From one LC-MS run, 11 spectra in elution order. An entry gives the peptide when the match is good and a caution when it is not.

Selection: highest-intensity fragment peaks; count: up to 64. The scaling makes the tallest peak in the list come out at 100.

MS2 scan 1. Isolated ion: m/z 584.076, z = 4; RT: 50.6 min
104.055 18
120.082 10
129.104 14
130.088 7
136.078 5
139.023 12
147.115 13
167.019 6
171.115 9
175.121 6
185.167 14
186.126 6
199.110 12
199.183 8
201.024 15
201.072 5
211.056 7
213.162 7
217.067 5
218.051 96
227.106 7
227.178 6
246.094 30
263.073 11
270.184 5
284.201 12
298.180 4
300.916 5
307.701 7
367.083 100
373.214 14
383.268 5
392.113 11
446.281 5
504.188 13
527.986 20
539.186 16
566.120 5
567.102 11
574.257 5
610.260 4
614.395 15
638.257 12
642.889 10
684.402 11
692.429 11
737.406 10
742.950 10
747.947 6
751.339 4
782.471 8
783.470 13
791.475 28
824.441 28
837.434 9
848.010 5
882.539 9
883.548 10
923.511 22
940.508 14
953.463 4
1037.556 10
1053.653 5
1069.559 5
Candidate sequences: {"M[Oxidation]DEFVLPTVIEKDGKPVATVK picked at isotope +1": "probable"}
Fragment annotation: 104.055 Imm-M; 120.082 Imm-F; 129.104 y1-H2O; 130.088 y1-NH3; 147.115 y1; 263.073 b2; 298.180 int PTV; 307.701 y6^2+; 392.113 b3; 527.986 y15^3+; 539.186 b4; 574.257 b5-CH4SO; 610.260 a5; 614.395 y6; 638.257 b5; 642.889 y12^2+; 692.429 y13^2+; 742.950 y14^2+; 751.339 b6; 782.471 y15-H2O^2+; 791.475 y15^2+; 848.010 y16^2+

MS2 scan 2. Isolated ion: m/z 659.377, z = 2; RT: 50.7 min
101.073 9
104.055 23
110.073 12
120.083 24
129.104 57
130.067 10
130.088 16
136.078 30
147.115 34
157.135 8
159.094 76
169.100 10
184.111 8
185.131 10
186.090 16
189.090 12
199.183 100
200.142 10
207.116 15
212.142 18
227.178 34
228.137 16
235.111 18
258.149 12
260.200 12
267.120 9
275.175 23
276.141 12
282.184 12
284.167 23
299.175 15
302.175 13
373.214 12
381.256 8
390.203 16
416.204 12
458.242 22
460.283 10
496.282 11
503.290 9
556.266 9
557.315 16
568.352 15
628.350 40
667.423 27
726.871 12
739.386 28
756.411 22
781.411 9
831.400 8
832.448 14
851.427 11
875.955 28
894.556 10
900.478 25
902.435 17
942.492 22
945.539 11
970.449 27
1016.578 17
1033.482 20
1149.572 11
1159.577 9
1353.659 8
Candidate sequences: {"TSIAIDTIIN[Deamidated]QK": "probable", "TSLAIDTILN[Deamidated]QK": "unlikely"}
Leucine and isoleucine cannot be told apart here.
Fragment annotation (top candidate): 101.073 Imm-Q; 129.104 y1-H2O; 130.088 y1-NH3; 147.115 y1; 189.090 b2; 258.149 y2-NH3; 275.175 y2; 284.167 b3-H2O; 302.175 b3; 373.214 b4; 390.203 y3; 503.290 y4; 832.448 y7; 945.539 y8; 1016.578 y9

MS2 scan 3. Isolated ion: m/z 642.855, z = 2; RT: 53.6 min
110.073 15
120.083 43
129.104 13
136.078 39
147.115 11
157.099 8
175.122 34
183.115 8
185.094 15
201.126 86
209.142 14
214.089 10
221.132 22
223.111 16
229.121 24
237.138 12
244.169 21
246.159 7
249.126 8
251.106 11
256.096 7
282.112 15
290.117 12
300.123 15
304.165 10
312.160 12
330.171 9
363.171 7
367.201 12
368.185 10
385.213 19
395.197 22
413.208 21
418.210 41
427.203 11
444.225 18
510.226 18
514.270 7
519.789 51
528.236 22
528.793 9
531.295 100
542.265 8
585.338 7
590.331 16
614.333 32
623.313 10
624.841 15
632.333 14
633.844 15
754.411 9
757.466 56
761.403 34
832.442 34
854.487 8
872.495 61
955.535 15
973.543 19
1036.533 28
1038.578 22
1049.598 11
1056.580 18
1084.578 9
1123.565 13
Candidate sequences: {"DLTT[Dehydrated]DLIINER": "likely", "DLT[Dehydrated]TDLIINER": "unlikely"}
These differ only in where the modification sits.
Fragment annotation (top candidate): 157.099 int TT[Dehydrated]-CO; 175.122 y1; 185.094 int TT[Dehydrated]; 201.126 a2; 229.121 b2; 282.112 int TT[Dehydrated]D-H2O; 300.123 int TT[Dehydrated]D; 304.165 y2; 312.160 b3-H2O; 330.171 b3; 385.213 a4; 395.197 b4-H2O; 413.208 b4; 418.210 y3; 510.226 b5-H2O; 514.270 y4-NH3; 519.789 y9-H2O^2+; 528.236 b5; 528.793 y9^2+; 531.295 y4; 585.338 y10^2+; 623.313 b6-H2O; 633.844 p-H2O^2+; 754.411 b7; 757.466 y6; 854.487 y7-H2O; 872.495 y7; 955.535 y8; 1038.578 y9-H2O; 1056.580 y9

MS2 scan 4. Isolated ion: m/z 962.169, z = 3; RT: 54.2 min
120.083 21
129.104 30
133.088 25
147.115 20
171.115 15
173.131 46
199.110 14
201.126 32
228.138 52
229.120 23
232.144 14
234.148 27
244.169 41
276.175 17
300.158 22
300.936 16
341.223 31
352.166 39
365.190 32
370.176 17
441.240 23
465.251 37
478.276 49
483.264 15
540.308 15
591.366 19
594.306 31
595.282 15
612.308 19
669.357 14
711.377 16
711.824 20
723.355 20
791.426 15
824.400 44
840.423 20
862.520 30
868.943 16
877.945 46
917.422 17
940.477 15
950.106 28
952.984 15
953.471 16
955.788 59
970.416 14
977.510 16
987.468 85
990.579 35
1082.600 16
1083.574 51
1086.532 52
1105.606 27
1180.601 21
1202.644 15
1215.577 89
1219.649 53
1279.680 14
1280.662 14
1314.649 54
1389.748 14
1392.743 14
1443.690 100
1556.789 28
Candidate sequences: {"TVFKEN[Deamidated]GTVTAGNSSGINDGASALILMSK picked at isotope +1": "probable"}
Fragment annotation: 120.083 Imm-F; 129.104 y1-H2O; 147.115 y1; 173.131 a2; 201.126 b2; 234.148 y2; 365.190 y3; 478.276 y4; 591.366 y5; 824.400 b17-NH3^2+; 862.520 y8; 977.510 b9; 990.579 y10; 1105.606 y11; 1219.649 y12; 1389.748 y14

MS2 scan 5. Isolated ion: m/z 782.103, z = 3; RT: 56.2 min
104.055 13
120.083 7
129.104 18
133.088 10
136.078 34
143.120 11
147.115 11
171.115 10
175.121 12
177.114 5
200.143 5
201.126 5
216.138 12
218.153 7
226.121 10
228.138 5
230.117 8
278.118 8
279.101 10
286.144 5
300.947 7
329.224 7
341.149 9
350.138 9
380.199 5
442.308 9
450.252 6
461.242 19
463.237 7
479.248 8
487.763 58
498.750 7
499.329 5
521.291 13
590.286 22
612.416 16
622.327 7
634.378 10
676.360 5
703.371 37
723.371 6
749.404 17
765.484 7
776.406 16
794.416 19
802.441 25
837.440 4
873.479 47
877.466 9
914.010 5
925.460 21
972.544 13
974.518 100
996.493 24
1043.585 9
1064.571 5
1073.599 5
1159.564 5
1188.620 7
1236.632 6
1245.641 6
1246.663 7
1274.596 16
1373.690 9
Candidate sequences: {"SKIIGIDLGTTN[Deamidated]SAVAVLEGGEAK": "probable"}
Fragment annotation: 129.104 y1-H2O; 147.115 y1; 200.143 y2-H2O; 201.126 y2-NH3; 216.138 b2; 218.153 y2; 286.144 int GID; 329.224 b3; 442.308 b4; 461.242 y5; 499.329 b5; 590.286 y6; 612.416 b6; 703.371 y7; 802.441 y8; 873.479 y9; 972.544 y10; 1043.585 y11; 1245.641 y13

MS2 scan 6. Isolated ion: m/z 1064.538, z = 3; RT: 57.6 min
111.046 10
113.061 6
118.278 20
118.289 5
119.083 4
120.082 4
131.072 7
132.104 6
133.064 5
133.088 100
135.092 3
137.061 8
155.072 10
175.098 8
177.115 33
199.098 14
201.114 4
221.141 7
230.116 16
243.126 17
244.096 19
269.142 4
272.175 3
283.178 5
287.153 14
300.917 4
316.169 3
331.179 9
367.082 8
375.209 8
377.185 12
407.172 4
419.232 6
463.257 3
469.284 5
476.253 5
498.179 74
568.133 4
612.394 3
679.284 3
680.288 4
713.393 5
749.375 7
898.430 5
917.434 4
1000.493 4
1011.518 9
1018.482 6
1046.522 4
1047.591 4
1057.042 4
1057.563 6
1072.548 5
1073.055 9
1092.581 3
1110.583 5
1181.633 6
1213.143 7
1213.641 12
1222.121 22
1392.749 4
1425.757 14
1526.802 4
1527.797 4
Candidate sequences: {"TQFVC[Carbamidomethyl]IPTTSGTGSEVTPFAVITD[Dehydrated]SETHVK": "unlikely", "TQFVC[Carbamidomethyl]IPTTSGTGSEVTPFAVIT[Dehydrated]DSETHVK": "unlikely", "TQFVC[Carbamidomethyl]IPTTSGTGSEVTPFAVITDSET[Dehydrated]HVK": "unlikely", "TQFVC[Carbamidomethyl]IPTTSGTGSEVTPFAVITDS[Dehydrated]ETHVK": "unlikely"}
These differ only in where the modification sits.
Fragment annotation (top candidate): 120.082 Imm-F; 230.116 b2; 377.185 b3; 476.253 b4; 713.393 y13^2+; 749.375 b6; 898.430 y8; 1000.493 y19^2+; 1011.518 y9; 1072.548 y21^2+; 1073.055 y21^2+ isotope; 1092.581 y10-H2O; 1110.583 y10; 1181.633 y11; 1222.121 y24^2+; 1425.757 y13; 1526.802 y14; 1527.797 y14 isotope

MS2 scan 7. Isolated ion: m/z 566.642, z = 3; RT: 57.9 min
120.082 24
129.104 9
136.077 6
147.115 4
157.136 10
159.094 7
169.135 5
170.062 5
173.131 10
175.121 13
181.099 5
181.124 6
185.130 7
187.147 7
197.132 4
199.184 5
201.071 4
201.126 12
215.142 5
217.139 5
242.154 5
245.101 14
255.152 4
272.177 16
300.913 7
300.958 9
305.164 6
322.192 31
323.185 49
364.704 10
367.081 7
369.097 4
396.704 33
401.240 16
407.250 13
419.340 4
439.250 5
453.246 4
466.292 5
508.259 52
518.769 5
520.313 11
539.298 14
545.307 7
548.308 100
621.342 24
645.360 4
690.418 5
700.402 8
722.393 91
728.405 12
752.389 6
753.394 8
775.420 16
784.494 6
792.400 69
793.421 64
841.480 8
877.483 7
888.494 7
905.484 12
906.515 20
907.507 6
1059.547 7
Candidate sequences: {"RIMFPM[Oxidation]IATLGEFR": "confident"}
Fragment annotation: 120.082 Imm-F; 157.136 int IA-CO; 175.121 y1; 185.130 int IA; 187.147 int TL-CO; 197.132 int TL-H2O; 215.142 int TL; 245.101 int PM[Oxidation]; 305.164 y2-NH3; 322.192 y2; 323.185 b5^2+; 396.704 b6^2+; 401.240 b3; 453.246 b7^2+; 508.259 y4; 518.769 y9-NH3^2+; 520.313 a4; 545.307 p-CH4SO^3+; 548.308 b4; 621.342 y5; 645.360 b5; 722.393 y6; 728.405 b6-CH4SO; 753.394 b13-H2O^2+; 775.420 y7-H2O; 792.400 b6; 841.480 b7-CH4SO; 905.484 b7; 906.515 y8

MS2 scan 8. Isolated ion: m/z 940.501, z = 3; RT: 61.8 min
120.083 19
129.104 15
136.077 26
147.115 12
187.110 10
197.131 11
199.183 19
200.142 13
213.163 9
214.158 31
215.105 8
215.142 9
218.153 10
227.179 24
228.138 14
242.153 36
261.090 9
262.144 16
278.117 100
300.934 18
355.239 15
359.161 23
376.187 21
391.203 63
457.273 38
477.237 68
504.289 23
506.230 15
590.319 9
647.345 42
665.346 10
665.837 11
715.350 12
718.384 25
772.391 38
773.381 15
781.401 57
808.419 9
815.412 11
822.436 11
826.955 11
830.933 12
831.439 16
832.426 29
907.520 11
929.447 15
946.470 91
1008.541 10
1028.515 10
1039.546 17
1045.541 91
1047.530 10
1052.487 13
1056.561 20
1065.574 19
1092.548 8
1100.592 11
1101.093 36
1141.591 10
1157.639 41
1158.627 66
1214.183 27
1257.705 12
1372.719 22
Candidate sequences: {"QLIDETKEVFGSVDVLVNNAGITNDK picked at isotope +1": "confident"}
Fragment annotation: 120.083 Imm-F; 129.104 y1-H2O; 147.115 y1; 187.110 int SV; 197.131 int IT-H2O; 199.183 int LI-CO; 213.163 int VL; 214.158 a2; 215.105 int VD; 215.142 int IT; 227.179 int LI; 242.153 b2; 262.144 y2; 355.239 b3; 359.161 y3-NH3; 376.187 y3; 391.203 int VFGS; 477.237 y4; 504.289 int KEVF; 590.319 y5; 647.345 y6; 665.346 b12-H2O^2+; 665.837 b12-NH3^2+; 718.384 y7; 772.391 b14-H2O^2+; 781.401 b14^2+; 808.419 y16^2+; 830.933 b15^2+; 831.439 b15^2+ isotope; 832.426 y8; 929.447 y9-NH3; 946.470 y9; 1028.515 y10-NH3; 1039.546 b9-NH3; 1045.541 y10; 1056.561 b9; 1141.591 y11-NH3; 1158.627 y11; 1257.705 y12; 1372.719 y13

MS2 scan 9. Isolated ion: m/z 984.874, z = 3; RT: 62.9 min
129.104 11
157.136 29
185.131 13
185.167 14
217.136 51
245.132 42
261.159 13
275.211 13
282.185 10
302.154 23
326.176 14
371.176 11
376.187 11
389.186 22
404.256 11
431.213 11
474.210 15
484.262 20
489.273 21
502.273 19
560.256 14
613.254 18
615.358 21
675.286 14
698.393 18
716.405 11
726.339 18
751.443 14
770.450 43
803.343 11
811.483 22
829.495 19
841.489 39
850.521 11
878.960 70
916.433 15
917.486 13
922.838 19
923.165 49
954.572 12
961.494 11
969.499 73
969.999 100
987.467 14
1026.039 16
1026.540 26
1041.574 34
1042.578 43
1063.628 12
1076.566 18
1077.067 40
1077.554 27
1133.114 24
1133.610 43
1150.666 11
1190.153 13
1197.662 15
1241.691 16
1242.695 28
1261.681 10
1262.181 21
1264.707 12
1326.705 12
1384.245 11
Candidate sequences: {"ALPFGSILTLPATGSEMNSGGVVTFVEKK picked at isotope +2": "probable"}
Fragment annotation: 129.104 y1-H2O; 157.136 a2; 185.131 b2; 275.211 y2; 282.185 b3; 302.154 int PFG; 389.186 int PFGS; 404.256 y3; 502.273 int PFGSI; 615.358 int PFGSIL; 751.443 y6; 850.521 y7; 969.499 y19^2+; 969.999 y19^2+ isotope; 1026.039 y20^2+; 1026.540 y20^2+ isotope; 1063.628 y10; 1076.566 y21^2+; 1077.067 y21^2+ isotope; 1133.114 y22^2+; 1133.610 y22^2+ isotope; 1150.666 y11; 1261.681 y25^2+; 1262.181 y25^2+ isotope; 1264.707 y12; 1326.705 y26-NH3^2+

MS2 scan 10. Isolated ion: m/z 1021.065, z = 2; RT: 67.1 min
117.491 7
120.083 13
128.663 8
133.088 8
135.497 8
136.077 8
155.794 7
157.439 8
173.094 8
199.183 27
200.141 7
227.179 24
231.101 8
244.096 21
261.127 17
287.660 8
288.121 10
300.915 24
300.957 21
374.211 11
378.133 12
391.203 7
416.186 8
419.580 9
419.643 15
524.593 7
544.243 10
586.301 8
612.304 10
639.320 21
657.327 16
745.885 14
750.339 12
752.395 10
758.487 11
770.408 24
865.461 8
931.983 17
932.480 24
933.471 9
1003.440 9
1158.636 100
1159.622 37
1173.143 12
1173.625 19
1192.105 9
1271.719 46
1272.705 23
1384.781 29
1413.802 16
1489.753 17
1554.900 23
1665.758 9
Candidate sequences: {"TADQAGLIIPVVISVYED[Dehydrated]R": "possible", "TADQAGLIIPVVIS[Dehydrated]VYEDR": "unlikely", "TADQAGLIIPVVISVYE[Dehydrated]DR": "unlikely"}
These differ only in where the modification sits.
Fragment annotation (top candidate): 136.077 Imm-Y; 173.094 b2; 288.121 b3; 416.186 b4; 544.243 b6; 639.320 b7-H2O; 657.327 b7; 750.339 y6; 752.395 b8-H2O; 770.408 b8; 865.461 b9-H2O; 1158.636 y10; 1271.719 y11; 1384.781 y12; 1554.900 y14

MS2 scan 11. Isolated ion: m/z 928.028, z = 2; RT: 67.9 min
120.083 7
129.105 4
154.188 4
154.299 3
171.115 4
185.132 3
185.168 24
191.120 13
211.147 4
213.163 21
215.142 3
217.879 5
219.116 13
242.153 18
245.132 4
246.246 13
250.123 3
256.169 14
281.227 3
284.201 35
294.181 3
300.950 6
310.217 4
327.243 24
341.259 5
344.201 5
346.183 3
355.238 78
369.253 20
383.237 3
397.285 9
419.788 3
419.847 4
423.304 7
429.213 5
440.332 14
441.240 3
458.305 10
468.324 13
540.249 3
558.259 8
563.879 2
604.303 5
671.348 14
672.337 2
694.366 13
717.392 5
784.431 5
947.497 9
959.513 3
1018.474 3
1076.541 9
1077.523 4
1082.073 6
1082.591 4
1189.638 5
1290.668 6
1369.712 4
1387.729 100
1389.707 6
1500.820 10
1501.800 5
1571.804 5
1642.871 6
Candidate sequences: {"IVAALPTLEYILEQN[Ammonia-loss]GK": "unlikely", "IVAALPTLEYILEQ[Ammonia-loss]NGK": "unlikely", "IVAALPTIEYILEQ[Ammonia-loss]NGK": "unlikely"}
Fragment annotation (top candidate): 129.105 y1-H2O; 171.115 int VA; 185.132 int AL; 185.168 a2; 211.147 int LP; 213.163 b2; 215.142 int TL; 242.153 int VAA; 256.169 int AAL; 284.201 b3; 327.243 a4; 355.238 b4; 383.237 int ALPT; 429.213 y4; 440.332 a5; 441.240 int PTLE; 468.324 b5; 540.249 y5-H2O; 558.259 y5; 604.303 int PTLEY; 671.348 y6; 694.366 y12^2+; 717.392 int PTLEYI; 784.431 y7; 947.497 y8; 1076.541 y9; 1189.638 y10; 1290.668 y11; 1369.712 y12-H2O; 1387.729 y12; 1500.820 y13

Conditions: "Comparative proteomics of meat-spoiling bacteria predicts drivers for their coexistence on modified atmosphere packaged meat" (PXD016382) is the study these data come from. Conditions of this sample: material: bacterial cells; medium: meat simulation medium; time: exponential growth phase. Proteolytic enzyme: trypsin. Peptides were fragmented with HCD and the spectra were recorded on Q Exactive HF-X.